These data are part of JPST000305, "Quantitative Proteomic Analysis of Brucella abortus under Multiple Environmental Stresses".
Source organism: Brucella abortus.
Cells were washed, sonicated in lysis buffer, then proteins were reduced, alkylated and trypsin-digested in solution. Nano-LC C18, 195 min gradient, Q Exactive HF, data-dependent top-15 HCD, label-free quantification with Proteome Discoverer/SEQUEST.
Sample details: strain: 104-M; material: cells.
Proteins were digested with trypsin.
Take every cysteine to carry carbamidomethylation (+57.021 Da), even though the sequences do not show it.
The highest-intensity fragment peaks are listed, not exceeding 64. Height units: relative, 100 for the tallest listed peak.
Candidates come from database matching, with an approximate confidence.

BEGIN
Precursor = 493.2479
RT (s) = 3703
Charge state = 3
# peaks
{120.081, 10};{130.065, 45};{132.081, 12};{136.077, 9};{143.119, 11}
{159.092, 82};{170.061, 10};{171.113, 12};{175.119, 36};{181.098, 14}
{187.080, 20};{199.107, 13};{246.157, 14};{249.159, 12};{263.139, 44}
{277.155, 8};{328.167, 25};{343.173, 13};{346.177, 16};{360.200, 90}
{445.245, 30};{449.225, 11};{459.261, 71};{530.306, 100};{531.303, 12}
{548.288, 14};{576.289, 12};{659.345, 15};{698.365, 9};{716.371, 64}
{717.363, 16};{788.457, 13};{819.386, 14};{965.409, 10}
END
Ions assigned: 120.08 immonium F; 143.12 AV-28 internal; 159.09 immonium W; 171.11 AV internal; 175.12 y1; 181.10 PT-18 internal; 199.11 PT internal; 246.16 y2; 328.17 PTF-18 internal; 343.17 y3-17; 346.18 PTF internal; 360.20 y3; 445.25 PTFV internal; 530.31 y5; 548.29 a5; 576.29 b5; 659.35 y6; 698.37 y7-18; 716.37 y7; 819.39 b7
Peptide call: MPTFVWGEAVNAR [firm, 99%]
Calculated mass: 1476.7184 Da | Precursor error: +2.4 ppm | From protein: Saccharopine dehydrogenase NADP binding domain-containing protein (BruAb2_1086, Q576H5) | Location: 278-290 | Neutral mass: 1476.722 Da | Order not shown by the fragments: M1-V5, A9-V10